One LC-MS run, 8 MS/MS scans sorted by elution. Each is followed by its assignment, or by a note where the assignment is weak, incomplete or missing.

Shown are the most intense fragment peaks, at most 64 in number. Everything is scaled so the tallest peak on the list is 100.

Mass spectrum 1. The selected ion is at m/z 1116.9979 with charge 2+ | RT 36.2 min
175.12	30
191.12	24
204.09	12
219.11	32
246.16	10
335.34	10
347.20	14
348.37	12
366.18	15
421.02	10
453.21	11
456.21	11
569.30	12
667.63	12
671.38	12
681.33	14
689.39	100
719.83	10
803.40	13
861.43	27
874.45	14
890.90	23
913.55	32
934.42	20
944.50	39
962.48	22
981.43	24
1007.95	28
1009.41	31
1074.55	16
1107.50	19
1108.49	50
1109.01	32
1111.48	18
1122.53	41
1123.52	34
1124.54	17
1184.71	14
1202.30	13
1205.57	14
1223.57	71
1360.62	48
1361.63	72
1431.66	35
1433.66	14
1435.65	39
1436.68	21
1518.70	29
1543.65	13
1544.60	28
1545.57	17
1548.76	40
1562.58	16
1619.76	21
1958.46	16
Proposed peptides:
1. AFFSC[Carbamidomethyl]TSAHTC[Carbamidomethyl]TGDGTALTAR at M+1 | very strong
PTMs: carbamidomethylation on C5 and carbamidomethylation on C11; Share of listed intensity explained: 49%
Peak assignments:
ion	m/z
y7	689.39
y13 isotope	1361.63
y12	1223.57
y13	1360.62
y11	1122.53
y14	1431.66
b2	219.11
b9	1009.41
y1	175.12
y15	1518.70
y9	861.43
a2	191.12
y10	962.48
y16	1619.76
precursor-H2O^2	1107.50
b3	366.18
y12-H2O	1205.57
y3	347.20
y7-H2O	671.38
b4	453.21
y2	246.16

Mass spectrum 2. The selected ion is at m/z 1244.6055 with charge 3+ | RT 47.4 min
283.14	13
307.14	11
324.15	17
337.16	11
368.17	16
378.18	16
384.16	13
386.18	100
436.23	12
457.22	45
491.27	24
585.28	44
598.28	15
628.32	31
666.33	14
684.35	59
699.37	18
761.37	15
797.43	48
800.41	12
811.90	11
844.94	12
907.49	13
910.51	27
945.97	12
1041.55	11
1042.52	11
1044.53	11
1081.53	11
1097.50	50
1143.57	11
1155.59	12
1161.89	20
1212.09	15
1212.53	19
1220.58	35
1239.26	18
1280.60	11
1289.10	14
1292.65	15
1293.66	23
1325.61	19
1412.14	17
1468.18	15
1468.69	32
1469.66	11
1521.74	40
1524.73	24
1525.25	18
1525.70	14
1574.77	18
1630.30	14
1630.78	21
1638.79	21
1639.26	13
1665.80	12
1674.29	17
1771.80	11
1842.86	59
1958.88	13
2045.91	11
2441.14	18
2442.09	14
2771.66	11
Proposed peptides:
1. TFHAQVIIMNHPGQISN[Deamidated]GYTPVLDC[Carbamidomethyl]HTAHIAC[Carbamidomethyl]K | strong
PTMs: deamidation on N17, carbamidomethylation on C25 and carbamidomethylation on C32; Share of listed intensity explained: 71%
Peak assignments:
ion	m/z
b3	386.18
y16	1842.86
b6	684.35
y9	1097.50
b7	797.43
b4	457.22
b5	585.28
y13	1521.74
y22^2	1220.58
y26^2 isotope	1468.69
y5	628.32
b8	910.51
y4	491.27
y27^2	1524.73
b11 isotope	1293.66
y31^3	1161.89
y11	1325.61
y10	1212.53
b14	1574.77
y6	699.37
b3-H2O	368.17
y3	378.18
y13^2	761.37
b11	1292.65
PGQISN[Deamidated] internal	598.28
y26^2	1468.18
y23^2	1289.10
b6-H2O	666.33
PGQ internal	283.14
y7	800.41
b10	1155.59
HAQV internal	436.23
y14^2	811.90
HAQ internal	337.16
y23-NH3^2	1280.60
b9	1041.55
y2	307.14

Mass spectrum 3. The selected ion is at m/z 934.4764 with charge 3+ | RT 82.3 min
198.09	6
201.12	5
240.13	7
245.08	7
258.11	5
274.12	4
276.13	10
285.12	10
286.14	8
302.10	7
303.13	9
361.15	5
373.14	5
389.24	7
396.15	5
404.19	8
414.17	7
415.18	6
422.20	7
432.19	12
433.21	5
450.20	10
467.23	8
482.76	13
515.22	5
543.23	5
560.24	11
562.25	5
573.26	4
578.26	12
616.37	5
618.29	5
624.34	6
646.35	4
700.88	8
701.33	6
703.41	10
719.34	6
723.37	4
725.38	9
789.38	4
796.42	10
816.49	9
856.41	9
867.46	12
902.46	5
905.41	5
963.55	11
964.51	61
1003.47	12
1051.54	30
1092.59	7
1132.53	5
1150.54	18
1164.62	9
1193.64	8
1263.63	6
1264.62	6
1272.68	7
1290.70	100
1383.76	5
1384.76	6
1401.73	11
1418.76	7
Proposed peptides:
1. VGAGIDDLDFFIGDEALSPAATNYTVK at M+2 | strong
PTMs: none; Share of listed intensity explained: 40%
Peak assignments:
ion	m/z
y9	964.51
y10	1051.54
b11	1150.54
y9^2	482.76
b10	1003.47
y8	867.46
y7	796.42
ATNY internal	450.20
y6	725.38
y11	1164.62
b9	856.41
GID internal	286.14
GDE internal	302.10
PAA internal	240.13
IGDE internal	415.18
b12 isotope	1264.62
b12	1263.63
y5	624.34
PAATNY internal	618.29
b11-H2O	1132.53
GDEA internal	373.14
b8-H2O	723.37

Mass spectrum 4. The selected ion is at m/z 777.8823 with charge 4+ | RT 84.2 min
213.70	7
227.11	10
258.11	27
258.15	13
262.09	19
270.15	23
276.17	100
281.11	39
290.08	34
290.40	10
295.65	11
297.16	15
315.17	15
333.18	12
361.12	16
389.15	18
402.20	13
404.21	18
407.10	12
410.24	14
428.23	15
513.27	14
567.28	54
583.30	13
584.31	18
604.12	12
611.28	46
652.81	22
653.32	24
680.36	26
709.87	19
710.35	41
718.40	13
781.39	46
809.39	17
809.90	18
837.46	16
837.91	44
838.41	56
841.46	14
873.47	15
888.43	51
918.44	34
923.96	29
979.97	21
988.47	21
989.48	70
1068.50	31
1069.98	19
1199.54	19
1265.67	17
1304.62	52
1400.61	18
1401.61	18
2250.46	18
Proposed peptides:
1. ISSINSISAVC[Carbamidomethyl]EATGAEISEVAHAVGYDTR at M+1 | strong
PTMs: carbamidomethylation on C11; Share of listed intensity explained: 65%
Peak assignments:
ion	m/z
y2	276.17
y9	989.48
y16^2 isotope	838.41
y12	1304.62
y17^2	888.43
y7	781.39
y5	611.28
y16^2	837.91
y6	710.35
C[Carbamidomethyl]E internal	290.08
y8	918.44
y20^2	1068.50
y18^2	923.96
GAE internal	258.11
b3-H2O	270.15
y12^2	652.81
y19^2	988.47
C[Carbamidomethyl]E-CO internal	262.09
y15^2 isotope	809.90
b6-H2O	584.31
VC[Carbamidomethyl]E internal	389.15
y15^2	809.39
C[Carbamidomethyl]EA internal	361.12
SIN internal	315.17
SIN-H2O internal	297.16
b9	873.47
SSIN internal	402.20
SAV internal	258.15

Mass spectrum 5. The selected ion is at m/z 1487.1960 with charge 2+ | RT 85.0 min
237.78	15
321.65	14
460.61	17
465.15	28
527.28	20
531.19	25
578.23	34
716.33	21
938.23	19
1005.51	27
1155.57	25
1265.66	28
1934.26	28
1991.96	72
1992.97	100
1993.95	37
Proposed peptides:
1. EQLNEFGYPGDTC[Carbamidomethyl]PVIFGSALC[Carbamidomethyl]ALEGK at M+1 | weak
Peak assignments:
ion	m/z
y19 isotope	1992.97
y19	1991.96
y12	1265.66
y10	1005.51
PGDTC[Carbamidomethyl] internal	531.19

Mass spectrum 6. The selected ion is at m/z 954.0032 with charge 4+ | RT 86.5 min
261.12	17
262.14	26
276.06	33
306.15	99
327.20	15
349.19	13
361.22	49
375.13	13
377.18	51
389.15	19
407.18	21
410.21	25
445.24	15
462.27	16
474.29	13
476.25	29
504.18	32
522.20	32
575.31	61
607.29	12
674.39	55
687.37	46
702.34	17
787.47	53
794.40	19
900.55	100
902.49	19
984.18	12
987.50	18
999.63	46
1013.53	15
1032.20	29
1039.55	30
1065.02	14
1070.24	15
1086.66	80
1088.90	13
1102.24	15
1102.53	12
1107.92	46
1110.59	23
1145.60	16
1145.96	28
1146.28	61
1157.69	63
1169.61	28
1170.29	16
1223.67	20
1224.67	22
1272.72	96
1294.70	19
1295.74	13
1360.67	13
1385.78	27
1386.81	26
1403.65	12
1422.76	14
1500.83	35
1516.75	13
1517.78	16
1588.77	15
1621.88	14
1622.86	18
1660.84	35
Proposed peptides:
1. AAYALGGLGSGFADNREELIAIAQQALAHSNQVLVDK at M+2 | strong
PTMs: none; Share of listed intensity explained: 27%
Peak assignments:
ion	m/z
b3	306.15
b4	377.18
y32^3	1107.92
b33-NH3^2	1660.84
y9	1039.55
y29^3	1032.20
y2	262.14
y10	1110.59
y11 isotope	1224.67
y11	1223.67
y12	1294.70
y8	902.49
y21^2	1145.60
y15	1621.88
y13	1422.76
a4	349.19
y31^3	1088.90
y4	474.29
y27^3	984.18

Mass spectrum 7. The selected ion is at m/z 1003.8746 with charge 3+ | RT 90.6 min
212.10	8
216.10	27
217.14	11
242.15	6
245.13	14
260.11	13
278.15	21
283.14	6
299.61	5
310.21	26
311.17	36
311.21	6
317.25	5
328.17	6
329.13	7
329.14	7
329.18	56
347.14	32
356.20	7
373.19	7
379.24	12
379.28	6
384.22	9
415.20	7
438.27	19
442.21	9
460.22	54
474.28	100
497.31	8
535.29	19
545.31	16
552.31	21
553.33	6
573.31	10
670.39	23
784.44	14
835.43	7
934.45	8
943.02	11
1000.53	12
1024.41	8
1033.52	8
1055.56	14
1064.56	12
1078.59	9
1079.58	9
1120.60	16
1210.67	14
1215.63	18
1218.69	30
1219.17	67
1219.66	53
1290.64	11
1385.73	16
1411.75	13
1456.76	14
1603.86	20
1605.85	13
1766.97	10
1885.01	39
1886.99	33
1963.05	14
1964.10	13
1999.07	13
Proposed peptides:
1. LSQMLPVIQN[Deamidated]PALFAGLHFFNPVPVMK | moderate
2. LSQMLPVIQ[Deamidated]NPALFAGLHFFNPVPVMK | very weak
Peak assignments (first sequence):
ion	m/z
y4	474.28
y22^2	1219.17
b3	329.18
b4	460.22
y17	1885.01
b3-H2O	311.17
SQM internal	347.14
SQ internal	216.10
LPV internal	310.21
y6	670.39
y2	278.15
y14	1603.86
PVIQ internal	438.27
y10	1215.63
y12	1385.73
a5	545.31
y13	1456.76
y22-NH3^2	1210.67
ML internal	245.13
y7	784.44
QM internal	260.11
y19^2	1064.56
y18^2	1000.53
ML-CO internal	217.14
y17^2	943.02
b5	573.31
y9 isotope	1079.58
y9	1078.59
b4-H2O	442.21
NP internal	212.10
SQM-H2O internal	329.13
QML internal	373.19
IQ internal	242.15

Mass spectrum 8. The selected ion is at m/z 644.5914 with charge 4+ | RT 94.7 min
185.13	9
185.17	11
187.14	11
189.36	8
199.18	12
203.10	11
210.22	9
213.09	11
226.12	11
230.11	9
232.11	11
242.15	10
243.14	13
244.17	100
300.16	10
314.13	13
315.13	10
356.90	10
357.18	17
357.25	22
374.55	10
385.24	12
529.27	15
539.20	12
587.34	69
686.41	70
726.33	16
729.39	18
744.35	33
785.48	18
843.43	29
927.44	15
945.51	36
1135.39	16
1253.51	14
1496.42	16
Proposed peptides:
1. TALQDASGVASLLATTEC[Carbamidomethyl]VVTEIPK at M+1 | strong
PTMs: carbamidomethylation on C18; Share of listed intensity explained: 69%
Peak assignments:
ion	m/z
y2	244.17
y6	686.41
y5	587.34
y8	945.51
b8	744.35
b9	843.43
y3	357.25
y7	785.48
LQD internal	357.18
b8-H2O	726.33
b5	529.27
EI internal	243.14
ASLL internal	385.24
TT internal	203.10
QDA internal	315.13
LQ internal	242.15
AL internal	185.13

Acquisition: The protease here was trypsin. Fragmentation was carried out by HCD.